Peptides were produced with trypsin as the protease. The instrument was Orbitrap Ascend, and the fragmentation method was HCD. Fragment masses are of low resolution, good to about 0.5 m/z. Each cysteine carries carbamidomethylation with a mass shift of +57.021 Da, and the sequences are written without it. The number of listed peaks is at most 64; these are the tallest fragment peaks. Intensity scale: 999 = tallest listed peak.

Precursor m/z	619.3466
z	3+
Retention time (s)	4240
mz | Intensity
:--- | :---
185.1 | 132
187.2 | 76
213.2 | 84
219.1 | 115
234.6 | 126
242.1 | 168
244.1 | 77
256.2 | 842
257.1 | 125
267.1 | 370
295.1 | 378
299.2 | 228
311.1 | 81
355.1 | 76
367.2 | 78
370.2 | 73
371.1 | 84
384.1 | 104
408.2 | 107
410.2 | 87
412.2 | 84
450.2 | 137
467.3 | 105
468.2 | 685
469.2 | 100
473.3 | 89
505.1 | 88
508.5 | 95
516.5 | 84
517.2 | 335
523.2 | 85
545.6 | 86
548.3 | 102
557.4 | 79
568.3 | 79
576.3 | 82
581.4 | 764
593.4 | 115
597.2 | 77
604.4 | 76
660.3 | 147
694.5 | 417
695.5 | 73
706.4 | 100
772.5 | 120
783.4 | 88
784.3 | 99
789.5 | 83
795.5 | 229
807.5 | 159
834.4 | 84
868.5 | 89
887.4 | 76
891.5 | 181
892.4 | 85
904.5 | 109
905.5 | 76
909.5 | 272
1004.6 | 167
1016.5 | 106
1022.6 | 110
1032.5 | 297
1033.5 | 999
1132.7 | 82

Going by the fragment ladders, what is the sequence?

Precursor at m/z 619.3466 and 3+, hence neutral mass 1855.018 Da.

y-ion ladder, read starting at the C-terminus, from H2O plus a proton (19.018):
y ion 185.1: +166.1 = residues left unassigned
y ion 256.2: +71.1 = A
y ion 371.1: +114.9 = D
y ion 468.2: +97.1 = P
y ion 581.4: +113.2 = L/I
y ion 694.5: +113.1 = L/I
y ion 795.5: +101.0 = T
y ion 909.5: +114.0 = N
y ion 1022.6: +113.1 = L/I
Subtracting the last y ion from MH+: 833.4 = residues left unassigned

Here is the b series, read from the N-terminus and starting from a proton (1.007):
b2 295.1: +294.1 = possibly F + F, or F + M(+15.99), or M + Y, or M(+15.99) + M(+15.99)
b3 408.2: +113.1 = L/I
b5 593.4: +185.2 = possibly A + N, or G + K/Q
b6 706.4: +113.0 = L/I
b7 834.4: +128.0 = K/Q

These steps get as far as (294.1 Da)L(185.2 Da)L(K/Q)LNTLLPDA(166.1 Da), leaving the gaps open. L is written for L/I.

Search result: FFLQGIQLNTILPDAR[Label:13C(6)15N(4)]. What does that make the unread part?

The gap of 294.1 is FF, calculated 294.137.
The gap of 185.2 is QG, calculated 185.080.
The gap of 166.1 is R[Label:13C(6)15N(4)], calculated 166.109.
Calculated mass 1855.023 Da; observed 1855.018 Da.

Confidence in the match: secure, 99%
Fragment matches: [(185.1, "y1"), (234.6, "y4^2"), (256.2, "y2"), (267.1, "a2"), (295.1, "b2"), (371.1, "y3"), (408.2, "b3"), (468.2, "y4"), (469.2, "y4 M+1"), (581.4, "y5"), (593.4, "b5"), (694.5, "y6"), (695.5, "y6 M+1"), (706.4, "b6"), (795.5, "y7"), (834.4, "b7"), (891.5, "y8-18"), (892.4, "y8-18 M+1"), (909.5, "y8"), (1004.6, "y9-18"), (1022.6, "y9"), (1132.7, "y10-18")]